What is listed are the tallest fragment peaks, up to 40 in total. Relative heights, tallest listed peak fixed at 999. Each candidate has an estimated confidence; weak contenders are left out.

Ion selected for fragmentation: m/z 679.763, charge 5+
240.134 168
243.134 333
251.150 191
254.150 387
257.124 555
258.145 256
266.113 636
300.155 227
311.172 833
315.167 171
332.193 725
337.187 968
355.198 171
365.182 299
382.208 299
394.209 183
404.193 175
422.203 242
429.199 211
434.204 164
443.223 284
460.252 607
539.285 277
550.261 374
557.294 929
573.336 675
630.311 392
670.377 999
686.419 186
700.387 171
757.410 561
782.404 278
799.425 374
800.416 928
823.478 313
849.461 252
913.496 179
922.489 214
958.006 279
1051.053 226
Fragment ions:
int(GPV) 254.15
int(NAA) 257.12
y2-NH3 258.15
int(ELG) 300.16
int(PVN) 311.17
y3-NH3 315.17
y3 332.19
b3-NH3 355.20
int(PVNA) 382.21
int(NAAF) 404.19
int(EELG) 429.20
y4-NH3 443.22
y4 460.25
y5 573.34
b5 630.31
y6 686.42
b7-H2O 782.40
y14++ 799.43
b7 800.42
y7 823.48
b8 913.50
y16++ 922.49
y17++ 958.01
Best hit: (carb)-SLKEELGIEGPVNAAFVC(cam)AGHHIVHIIQGQK - weak

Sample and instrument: The peptides result from digestion with trypsin. The spectra come from Q Exactive, and fragmentation was by HCD.